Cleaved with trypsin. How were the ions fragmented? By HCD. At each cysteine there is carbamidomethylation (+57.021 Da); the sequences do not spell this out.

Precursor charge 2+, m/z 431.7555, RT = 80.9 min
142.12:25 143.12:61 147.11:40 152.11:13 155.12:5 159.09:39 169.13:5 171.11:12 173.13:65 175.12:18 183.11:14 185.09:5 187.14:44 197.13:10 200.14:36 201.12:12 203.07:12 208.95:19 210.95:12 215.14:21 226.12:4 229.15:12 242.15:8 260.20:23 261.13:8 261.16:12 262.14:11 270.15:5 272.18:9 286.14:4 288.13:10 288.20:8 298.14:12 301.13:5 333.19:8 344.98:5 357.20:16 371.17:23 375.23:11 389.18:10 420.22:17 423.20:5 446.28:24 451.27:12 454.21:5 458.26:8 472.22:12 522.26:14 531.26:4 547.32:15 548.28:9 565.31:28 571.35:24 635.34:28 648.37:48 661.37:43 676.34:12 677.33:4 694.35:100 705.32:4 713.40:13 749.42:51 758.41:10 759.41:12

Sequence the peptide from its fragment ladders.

The precursor has m/z 431.7555 and charge 2+, which gives a neutral mass of 861.496 Da.

y series, reading in from the C-terminus, initial value water plus a proton (19.018):
y1 147.11: +128.09 = K
y2 260.20: +113.09 = L/I
y3 446.28: +186.08 = W
y4 547.32: +101.04 = T
y5 648.37: +101.05 = T
y6 749.42: +101.05 = T
What is left from the last y ion to MH+: 113.08 = L/I

The matching sequence is LTTTWLK, which has a calculated mass of 861.496 Da. Caveat: nothing in these steps tells L from I.

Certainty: 0.99
Peak assignments: [(749.42, "y6"), (648.37, "y5"), (187.14, "a2"), (147.11, "y1"), (159.09, "W immonium"), (446.28, "y3"), (371.17, "int TTW-18"), (260.20, "y2"), (215.14, "b2"), (547.32, "y4"), (197.13, "b2-18"), (389.18, "int TTW")]